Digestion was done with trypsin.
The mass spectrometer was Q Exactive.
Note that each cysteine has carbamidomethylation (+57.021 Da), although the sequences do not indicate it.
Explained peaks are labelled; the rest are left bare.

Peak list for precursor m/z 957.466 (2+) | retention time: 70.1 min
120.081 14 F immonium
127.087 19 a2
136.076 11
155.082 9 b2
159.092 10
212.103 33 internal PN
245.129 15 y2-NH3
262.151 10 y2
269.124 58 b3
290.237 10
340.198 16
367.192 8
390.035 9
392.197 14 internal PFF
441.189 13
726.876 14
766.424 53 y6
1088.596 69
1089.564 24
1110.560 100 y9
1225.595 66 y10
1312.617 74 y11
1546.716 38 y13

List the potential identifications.
GPNVSFSN(deam)CALPFFLSR
Confidence: 0.99

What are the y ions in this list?
y2, y6, y9, y10, y11 and y13.

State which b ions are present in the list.
b2 and b3.

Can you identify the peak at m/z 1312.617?
It is y11 at m/z 1312.617: the last 11 residues (SNCALPFFLSR), charge 1+.

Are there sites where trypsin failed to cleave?
No missed cleavages.